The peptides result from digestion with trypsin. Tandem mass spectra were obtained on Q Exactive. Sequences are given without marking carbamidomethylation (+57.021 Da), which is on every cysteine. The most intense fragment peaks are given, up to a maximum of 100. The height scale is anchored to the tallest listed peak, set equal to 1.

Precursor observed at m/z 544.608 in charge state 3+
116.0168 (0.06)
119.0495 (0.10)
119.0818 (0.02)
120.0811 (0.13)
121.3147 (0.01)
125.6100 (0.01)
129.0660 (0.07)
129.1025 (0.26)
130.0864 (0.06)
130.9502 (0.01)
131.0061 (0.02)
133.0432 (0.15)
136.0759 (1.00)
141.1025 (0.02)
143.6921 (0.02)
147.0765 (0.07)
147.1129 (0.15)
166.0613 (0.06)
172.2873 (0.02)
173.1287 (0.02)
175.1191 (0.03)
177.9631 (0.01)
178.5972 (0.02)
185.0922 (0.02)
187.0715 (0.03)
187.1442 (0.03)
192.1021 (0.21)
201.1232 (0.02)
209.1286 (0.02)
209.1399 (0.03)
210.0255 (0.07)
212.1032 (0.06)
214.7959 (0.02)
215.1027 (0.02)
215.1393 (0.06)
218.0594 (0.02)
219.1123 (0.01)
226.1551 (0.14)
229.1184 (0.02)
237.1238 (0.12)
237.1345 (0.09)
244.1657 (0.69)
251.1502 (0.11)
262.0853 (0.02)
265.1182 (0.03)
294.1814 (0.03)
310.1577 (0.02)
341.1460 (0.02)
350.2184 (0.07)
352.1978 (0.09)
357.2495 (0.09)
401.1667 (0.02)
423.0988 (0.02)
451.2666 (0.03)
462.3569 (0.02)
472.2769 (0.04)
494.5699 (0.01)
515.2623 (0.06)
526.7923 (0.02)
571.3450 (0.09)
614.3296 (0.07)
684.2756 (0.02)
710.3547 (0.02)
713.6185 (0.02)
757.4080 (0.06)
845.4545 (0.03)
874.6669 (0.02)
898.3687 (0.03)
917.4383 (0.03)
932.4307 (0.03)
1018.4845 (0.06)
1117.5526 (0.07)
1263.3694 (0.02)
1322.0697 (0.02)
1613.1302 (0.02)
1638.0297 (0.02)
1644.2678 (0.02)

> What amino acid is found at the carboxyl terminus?
Lysine, i.e. K.

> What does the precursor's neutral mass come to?
Mass (neutral) 1630.802 Da, computed as (m/z − 1.00728) × 3.

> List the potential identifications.
* YTIHVTCGEVDIPK	secure

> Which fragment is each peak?
147.1129 is y1 +K, 244.1657 is y2 +P, 357.2495 is y3 +I, 472.2769 is y4 +D, 571.3450 is y5 +V, 757.4080 is y7 +GE, 917.4383 is y8 +C, 1018.4845 is y9 +T, 1117.5526 is y10 +V, 265.1182 is b2 +YT, 515.2623 is b4 +IH, 614.3296 is b5 +V, 932.4307 is b8 +TCG, 129.1025 is y1-H2O, 130.0864 is y1-NH3, 226.1551 is y2-H2O, 237.1238 is a2, 173.1287 is internal VT-CO, 187.0715 is internal GE, 187.1442 is internal TI-CO, 201.1232 is internal VT, 209.1399 is internal HV-CO, 215.1027 is internal VD, 215.1393 is internal TI, 218.0594 is internal CG, 229.1184 is internal EV, 237.1345 is internal HV, 251.1502 is internal IH, 262.0853 is internal TC, 350.2184 is internal IHV, 352.1978 is internal TIH, 401.1667 is internal GEVD, 451.2666 is internal TIHV, 133.0432 is imm C(cam), 136.0759 is imm Y

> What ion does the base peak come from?
m/z 136.0759 is imm Y: the immonium ion of tyrosine.